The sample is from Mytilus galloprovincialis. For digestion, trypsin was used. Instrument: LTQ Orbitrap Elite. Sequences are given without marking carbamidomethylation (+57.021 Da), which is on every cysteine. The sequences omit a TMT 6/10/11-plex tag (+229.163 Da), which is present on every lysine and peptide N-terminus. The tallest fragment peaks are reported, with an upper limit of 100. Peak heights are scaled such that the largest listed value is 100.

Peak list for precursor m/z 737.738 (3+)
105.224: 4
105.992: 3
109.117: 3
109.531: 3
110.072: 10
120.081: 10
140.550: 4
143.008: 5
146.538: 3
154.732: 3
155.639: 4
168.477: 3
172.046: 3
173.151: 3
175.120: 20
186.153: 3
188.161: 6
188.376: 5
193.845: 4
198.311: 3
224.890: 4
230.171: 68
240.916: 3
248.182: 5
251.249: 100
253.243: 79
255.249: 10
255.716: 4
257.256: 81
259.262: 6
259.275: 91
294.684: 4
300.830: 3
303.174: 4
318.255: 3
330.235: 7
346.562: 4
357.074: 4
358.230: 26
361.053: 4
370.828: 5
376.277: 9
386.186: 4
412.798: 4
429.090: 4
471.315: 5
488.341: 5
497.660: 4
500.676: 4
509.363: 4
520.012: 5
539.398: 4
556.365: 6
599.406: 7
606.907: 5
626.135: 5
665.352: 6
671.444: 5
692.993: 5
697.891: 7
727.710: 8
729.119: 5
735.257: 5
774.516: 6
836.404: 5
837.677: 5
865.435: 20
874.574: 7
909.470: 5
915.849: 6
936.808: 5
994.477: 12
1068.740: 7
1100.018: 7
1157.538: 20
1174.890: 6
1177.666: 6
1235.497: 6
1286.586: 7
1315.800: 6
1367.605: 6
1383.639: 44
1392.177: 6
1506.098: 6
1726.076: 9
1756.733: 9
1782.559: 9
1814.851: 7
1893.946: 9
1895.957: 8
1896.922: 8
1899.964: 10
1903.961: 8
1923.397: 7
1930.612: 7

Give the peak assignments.
175.120: y1 +R, 865.435: y7, 994.477: y8 +E, 1157.538: y9 +Y, 1286.586: y10 +E, 1383.639: y11 +P, 358.230: b1 +Q, 471.315: b2 +L, 330.235: a1, 120.081: imm. F, 230.171: cleaved tag

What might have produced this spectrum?
QLKPEYEQLGNFMR [99%]

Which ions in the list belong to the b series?
b1 and b2.